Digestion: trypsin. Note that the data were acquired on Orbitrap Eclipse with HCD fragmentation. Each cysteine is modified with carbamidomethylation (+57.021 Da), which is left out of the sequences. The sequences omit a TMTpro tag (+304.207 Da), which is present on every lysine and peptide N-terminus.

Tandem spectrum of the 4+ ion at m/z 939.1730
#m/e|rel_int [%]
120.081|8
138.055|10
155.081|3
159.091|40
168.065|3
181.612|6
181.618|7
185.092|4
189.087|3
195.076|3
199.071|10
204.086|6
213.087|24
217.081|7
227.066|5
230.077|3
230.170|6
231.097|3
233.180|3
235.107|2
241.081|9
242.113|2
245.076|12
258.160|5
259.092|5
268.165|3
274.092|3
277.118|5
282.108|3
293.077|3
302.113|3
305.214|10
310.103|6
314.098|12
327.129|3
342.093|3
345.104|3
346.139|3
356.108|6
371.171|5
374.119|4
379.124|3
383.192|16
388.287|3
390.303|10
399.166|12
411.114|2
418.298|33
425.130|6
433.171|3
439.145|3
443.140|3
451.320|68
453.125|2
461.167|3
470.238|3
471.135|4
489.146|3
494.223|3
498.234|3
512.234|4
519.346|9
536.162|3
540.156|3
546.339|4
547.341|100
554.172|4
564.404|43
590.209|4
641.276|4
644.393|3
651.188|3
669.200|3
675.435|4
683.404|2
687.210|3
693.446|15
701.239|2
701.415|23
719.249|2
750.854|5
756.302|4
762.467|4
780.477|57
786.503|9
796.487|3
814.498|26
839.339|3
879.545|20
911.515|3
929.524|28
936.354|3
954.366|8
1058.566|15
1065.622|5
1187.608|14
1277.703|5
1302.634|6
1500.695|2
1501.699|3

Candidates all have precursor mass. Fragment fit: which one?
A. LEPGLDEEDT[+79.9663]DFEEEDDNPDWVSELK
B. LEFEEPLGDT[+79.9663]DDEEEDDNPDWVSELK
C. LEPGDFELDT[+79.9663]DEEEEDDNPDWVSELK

A = LEPGLDEEDT[+79.9663]DFEEEDDNPDWVSELK. Matched b and y ions per candidate: 16 for A, 9 for B and 12 for C.

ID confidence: almost certain
Fragment matches:
451.320 → y1
564.404 → y2
693.446 → y3
780.477 → y4
879.545 → y5
1065.622 → y6
1277.703 → y8
418.298 → b1
547.341 → b2
644.393 → b3
701.415 → b4
814.498 → b5
929.524 → b6
1058.566 → b7
1187.608 → b8
1302.634 → b9
675.435 → y3-H2O
762.467 → y4-H2O
683.404 → b4-H2O
796.487 → b5-H2O
911.515 → b6-H2O
1500.695 → b11-H3PO4
390.303 → a1
519.346 → a2
786.503 → a5
155.081 → internal-PG
185.092 → internal-PD-CO
189.087 → internal-SE-CO
199.071 → internal-SE-H2O
213.087 → internal-PD
217.081 → internal-SE
227.066 → internal-DE-H2O
230.077 → internal-DN
231.097 → internal-EE-CO
241.081 → internal-EE-H2O
245.076 → internal-DE
259.092 → internal-EE
268.165 → internal-PGL
277.118 → internal-FE
302.113 → internal-DW
327.129 → internal-DNP
345.104 → internal-DDN
356.108 → internal-DEE-H2O
374.119 → internal-DEE
383.192 → internal-PGLD
399.166 → internal-PDW
489.146 → internal-DEED
498.234 → internal-PDWV
512.234 → internal-PGLDE
641.276 → internal-PGLDEE
120.081 → imm. F
159.091 → imm. W
305.214 → tag ion
1501.699 → b11-H3PO4 isotope